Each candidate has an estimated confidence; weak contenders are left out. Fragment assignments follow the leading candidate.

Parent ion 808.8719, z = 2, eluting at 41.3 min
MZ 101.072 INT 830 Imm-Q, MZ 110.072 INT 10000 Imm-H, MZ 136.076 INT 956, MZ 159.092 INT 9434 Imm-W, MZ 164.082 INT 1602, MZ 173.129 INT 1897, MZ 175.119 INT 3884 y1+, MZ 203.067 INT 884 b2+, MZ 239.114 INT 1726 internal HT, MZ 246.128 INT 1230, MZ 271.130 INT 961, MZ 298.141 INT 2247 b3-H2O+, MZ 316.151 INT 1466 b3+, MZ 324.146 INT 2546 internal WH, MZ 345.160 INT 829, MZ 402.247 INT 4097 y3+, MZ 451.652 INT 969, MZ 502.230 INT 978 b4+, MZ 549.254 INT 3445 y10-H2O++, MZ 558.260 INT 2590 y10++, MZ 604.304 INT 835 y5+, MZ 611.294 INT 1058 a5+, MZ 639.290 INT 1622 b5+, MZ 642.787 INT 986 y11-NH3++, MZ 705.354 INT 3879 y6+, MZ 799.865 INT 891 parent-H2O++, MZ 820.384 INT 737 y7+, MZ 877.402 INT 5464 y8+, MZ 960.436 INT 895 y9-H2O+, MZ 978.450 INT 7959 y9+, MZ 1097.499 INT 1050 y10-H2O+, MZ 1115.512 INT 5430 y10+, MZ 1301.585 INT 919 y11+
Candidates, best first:
- N[Deamidated]SLWHTGDTSDQVR - very strong
Modifications: deamidation on N1 | Elemental formula: C67H101N21O26 | Monoisotopic mass: 1615.7227 Da | Precursor mass error: +4.1 ppm | Intensity explained: 90% | Protein match: Thrombospondin-4 (THBS4, F7E0P3) | Taxon: Equus caballus | Precursor neutral mass: 1615.729 Da | Stretches of unproven order: N1-S2, S10-D11, Q12-V13

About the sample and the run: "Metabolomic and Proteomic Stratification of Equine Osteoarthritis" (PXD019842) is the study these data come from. The origin of the sample is Equus caballus. Experimental condition: material: synovial fluid; extract: ProteoMiner depleted. The protein sample was treated with trypsin for digestion. The mass spectrometer used for acquisition was Q Exactive.